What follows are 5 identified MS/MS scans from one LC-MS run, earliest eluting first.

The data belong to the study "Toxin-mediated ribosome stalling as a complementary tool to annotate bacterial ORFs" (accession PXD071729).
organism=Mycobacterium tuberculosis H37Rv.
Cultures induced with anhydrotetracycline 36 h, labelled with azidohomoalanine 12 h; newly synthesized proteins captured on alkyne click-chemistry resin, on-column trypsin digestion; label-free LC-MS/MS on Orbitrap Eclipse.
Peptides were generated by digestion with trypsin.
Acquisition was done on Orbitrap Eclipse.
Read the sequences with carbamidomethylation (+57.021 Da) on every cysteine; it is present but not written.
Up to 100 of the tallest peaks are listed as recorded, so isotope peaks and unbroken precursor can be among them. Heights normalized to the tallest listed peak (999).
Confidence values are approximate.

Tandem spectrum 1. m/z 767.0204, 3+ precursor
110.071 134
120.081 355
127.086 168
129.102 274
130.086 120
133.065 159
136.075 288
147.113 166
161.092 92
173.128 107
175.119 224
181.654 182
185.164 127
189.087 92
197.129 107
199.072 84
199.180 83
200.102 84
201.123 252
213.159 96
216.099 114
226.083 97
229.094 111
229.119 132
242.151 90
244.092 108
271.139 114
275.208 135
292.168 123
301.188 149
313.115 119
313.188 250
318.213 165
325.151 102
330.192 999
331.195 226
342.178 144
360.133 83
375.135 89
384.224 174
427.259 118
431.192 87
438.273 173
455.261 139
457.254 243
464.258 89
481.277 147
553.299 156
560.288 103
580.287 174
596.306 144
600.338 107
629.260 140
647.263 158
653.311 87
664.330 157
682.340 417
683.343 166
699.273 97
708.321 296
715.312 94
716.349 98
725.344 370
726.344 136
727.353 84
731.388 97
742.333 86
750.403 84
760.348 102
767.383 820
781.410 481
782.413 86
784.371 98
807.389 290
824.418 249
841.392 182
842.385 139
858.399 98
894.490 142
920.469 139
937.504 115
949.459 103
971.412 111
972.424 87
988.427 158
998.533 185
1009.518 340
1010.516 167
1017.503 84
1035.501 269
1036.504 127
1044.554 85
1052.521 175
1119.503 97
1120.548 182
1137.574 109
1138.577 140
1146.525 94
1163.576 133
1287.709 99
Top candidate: TSQNSELNNMQDLVEDYK(carb)K
Match confidence: fairly confident, 85%
Peak annotations: 129.102 y_1-H2O, 130.086 y_1-NH3, 136.075 imm Y, 147.113 y_1, 161.092 a_2, 189.087 b_2, 301.188 y_2-NH3, 318.213 y_2, 342.178 internal LNN, 360.133 internal NNM, 375.135 internal MQD, 431.192 b_4, 464.258 y_3-NH3, 481.277 y_3, 596.306 y_4, 629.260 b_6-H2O, 647.263 b_6, 708.321 y_5-NH3, 725.344 y_5, 726.344 y_5 M+1, 727.353 y_5 M+2, 742.333 b_7-H2O, 760.348 b_7, 807.389 y_6-NH3, 824.418 y_6, 920.469 y_7-NH3, 937.504 y_7, 971.412 b_9-NH3, 972.424 b_9-NH3 M+1, 988.427 b_9, 1035.501 y_8-NH3, 1036.504 y_8-NH3 M+1, 1052.521 y_8, 1163.576 y_9-NH3

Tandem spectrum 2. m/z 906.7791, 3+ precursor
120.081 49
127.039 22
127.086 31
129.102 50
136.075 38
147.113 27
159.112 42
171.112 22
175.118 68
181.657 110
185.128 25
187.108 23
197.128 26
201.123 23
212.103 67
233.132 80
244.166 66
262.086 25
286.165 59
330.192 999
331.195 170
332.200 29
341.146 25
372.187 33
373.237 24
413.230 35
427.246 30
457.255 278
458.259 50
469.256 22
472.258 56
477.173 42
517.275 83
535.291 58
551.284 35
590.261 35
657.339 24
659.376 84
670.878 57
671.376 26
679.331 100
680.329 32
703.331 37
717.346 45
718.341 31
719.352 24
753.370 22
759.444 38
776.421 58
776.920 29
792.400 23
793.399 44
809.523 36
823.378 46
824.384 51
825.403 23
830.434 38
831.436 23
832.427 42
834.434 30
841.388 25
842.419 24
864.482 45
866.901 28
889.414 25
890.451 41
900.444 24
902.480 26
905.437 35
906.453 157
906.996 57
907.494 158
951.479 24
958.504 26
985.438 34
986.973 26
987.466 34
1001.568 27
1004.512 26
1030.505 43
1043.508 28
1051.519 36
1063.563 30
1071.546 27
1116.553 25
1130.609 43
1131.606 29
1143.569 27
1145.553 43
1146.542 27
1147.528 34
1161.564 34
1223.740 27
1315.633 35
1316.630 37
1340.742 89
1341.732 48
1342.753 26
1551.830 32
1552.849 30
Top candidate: SVNAMLEAGWDKVGIDEALGGMPMPK as its M+2 isotope
Match confidence: fairly confident, 90%
Peak annotations: 129.102 y_1-H2O, 147.113 y_1, 159.112 a_2, 187.108 b_2, 244.166 y_2, 372.187 b_4, 472.258 y_4, 717.346 y_7, 830.434 y_8, 831.436 y_8 M+1, 900.444 p-NH3^3+, 1030.505 y_10, 1145.553 y_11, 1315.633 y_13, 1316.630 y_13 M+1

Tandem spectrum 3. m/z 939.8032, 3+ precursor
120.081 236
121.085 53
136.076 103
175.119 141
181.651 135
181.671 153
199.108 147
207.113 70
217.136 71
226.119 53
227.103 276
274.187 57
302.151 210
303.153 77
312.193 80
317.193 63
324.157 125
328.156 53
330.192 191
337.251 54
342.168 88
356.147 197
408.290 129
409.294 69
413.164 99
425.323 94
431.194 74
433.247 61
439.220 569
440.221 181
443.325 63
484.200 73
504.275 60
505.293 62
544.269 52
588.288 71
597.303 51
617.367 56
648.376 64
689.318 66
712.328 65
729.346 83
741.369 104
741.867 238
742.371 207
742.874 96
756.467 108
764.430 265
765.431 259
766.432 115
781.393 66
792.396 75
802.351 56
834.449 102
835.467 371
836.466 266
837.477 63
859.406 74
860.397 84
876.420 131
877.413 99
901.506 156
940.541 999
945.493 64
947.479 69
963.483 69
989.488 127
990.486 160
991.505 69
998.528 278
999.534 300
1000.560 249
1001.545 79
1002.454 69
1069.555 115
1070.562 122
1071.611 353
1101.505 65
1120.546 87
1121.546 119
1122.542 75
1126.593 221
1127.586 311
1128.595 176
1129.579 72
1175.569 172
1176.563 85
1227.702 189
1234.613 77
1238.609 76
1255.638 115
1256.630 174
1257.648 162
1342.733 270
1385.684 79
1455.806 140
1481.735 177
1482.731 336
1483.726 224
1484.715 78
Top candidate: ATFLAEGGEIMITPEEGAYAFETLVR as its M+2 isotope
Match confidence: confident, 99%
Peak annotations: 120.081 imm F, 121.085 imm F M+1, 136.076 imm Y, 175.119 y_1, 274.187 y_2, 302.151 b_3-H2O, 303.153 b_3-H2O M+1, 312.193 internal ITP, 356.147 internal PEE, 413.164 internal PEEG, 431.194 internal GEIM, 433.247 b_4, 504.275 b_5, 617.367 y_5, 729.346 b_8-H2O, 741.369 y_13^2+, 741.867 y_13^2+ M+1, 742.371 y_13^2+ M+2, 742.874 y_13^2+ M+3, 764.430 y_6, 765.431 y_6 M+1, 766.432 y_6 M+2, 835.467 y_7, 836.466 y_7 M+1, 876.420 b_9, 989.488 b_10, 990.486 b_10 M+1, 998.528 y_8, 999.534 y_8 M+1, 1069.555 y_9, 1070.562 y_9 M+1, 1120.546 b_11, 1121.546 b_11 M+1, 1122.542 b_11 M+2, 1126.593 y_10, 1127.586 y_10 M+1, 1128.595 y_10 M+2, 1238.609 y_11-NH3, 1255.638 y_11, 1481.735 y_13, 1482.731 y_13 M+1, 1483.726 y_13 M+2

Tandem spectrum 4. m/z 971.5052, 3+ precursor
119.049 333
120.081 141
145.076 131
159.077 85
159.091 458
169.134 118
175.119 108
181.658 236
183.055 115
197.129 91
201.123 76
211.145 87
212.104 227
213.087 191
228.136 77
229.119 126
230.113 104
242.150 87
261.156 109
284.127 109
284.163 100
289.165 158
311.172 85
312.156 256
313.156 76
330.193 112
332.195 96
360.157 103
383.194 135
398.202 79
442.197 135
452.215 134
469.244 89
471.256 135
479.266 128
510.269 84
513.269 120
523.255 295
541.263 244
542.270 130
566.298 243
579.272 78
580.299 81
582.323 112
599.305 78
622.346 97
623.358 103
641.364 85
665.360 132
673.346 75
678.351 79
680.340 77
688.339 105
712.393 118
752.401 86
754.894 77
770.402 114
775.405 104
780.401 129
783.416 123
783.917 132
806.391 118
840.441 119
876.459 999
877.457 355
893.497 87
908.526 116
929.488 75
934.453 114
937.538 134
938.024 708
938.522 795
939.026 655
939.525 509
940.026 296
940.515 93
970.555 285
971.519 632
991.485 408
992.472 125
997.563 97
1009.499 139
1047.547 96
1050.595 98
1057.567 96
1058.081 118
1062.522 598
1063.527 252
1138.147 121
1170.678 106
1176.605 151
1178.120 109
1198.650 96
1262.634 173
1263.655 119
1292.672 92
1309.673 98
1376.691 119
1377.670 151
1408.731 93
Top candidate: ASAPDVPTAAQLTSLLNSLADPNVSFANK
Match confidence: confident, 99%
Peak annotations: 120.081 imm F, 159.077 b_2, 212.104 b_3-H2O, 230.113 b_3, 261.156 y_2, 284.127 internal APD, 311.172 internal PNV, 312.156 internal PDV, 313.156 internal PDV M+1, 332.195 y_3, 383.194 internal APDV, 398.202 internal PNVS, 442.197 b_5, 469.244 internal PTAAQ, 479.266 y_4, 513.269 a_6, 523.255 b_6-H2O, 541.263 b_6, 542.270 b_6 M+1, 566.298 y_5, 582.323 internal PTAAQL, 665.360 y_6, 680.340 y_13-NH3^2+, 876.459 y_8, 877.457 y_8 M+1, 991.485 y_9, 992.472 b_11-NH3, 1009.499 b_11, 1062.522 y_10, 1063.527 y_10 M+1, 1178.120 y_23-NH3^2+, 1262.634 y_12, 1292.672 b_14-H2O, 1376.691 y_13

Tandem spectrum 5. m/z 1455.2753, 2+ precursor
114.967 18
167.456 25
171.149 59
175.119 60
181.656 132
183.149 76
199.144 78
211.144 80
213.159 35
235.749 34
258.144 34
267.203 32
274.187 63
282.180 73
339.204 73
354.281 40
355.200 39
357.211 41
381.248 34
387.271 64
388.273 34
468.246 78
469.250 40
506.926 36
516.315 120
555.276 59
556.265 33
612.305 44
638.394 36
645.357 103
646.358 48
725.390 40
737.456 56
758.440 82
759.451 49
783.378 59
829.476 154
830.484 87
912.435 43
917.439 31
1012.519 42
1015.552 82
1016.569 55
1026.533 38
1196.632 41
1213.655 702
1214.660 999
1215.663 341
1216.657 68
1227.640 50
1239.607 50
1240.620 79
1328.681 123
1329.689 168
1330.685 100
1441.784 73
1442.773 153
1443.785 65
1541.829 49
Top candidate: VVLGSPLAGESLDEVLDPTWAIEEIVR as its M+2 isotope
Match confidence: confident, 99%
Peak annotations: 171.149 a_2, 175.119 y_1, 199.144 b_2, 258.144 internal LGS, 274.187 y_2, 282.180 internal PLA, 339.204 internal PLAG, 355.200 internal LGSP, 357.211 internal VLGS, 387.271 y_3, 388.273 y_3 M+1, 468.246 internal PLAGE, 469.250 internal PLAGE M+1, 516.315 y_4, 555.276 internal PLAGES, 645.357 y_5, 646.358 y_5 M+1, 737.456 b_8, 758.440 y_6, 829.476 y_7, 830.484 y_7 M+1, 1015.552 y_8, 1196.632 y_10-NH3, 1213.655 y_10, 1214.660 y_10 M+1, 1215.663 y_10 M+2, 1216.657 y_10 M+3, 1328.681 y_11, 1329.689 y_11 M+1, 1330.685 y_11 M+2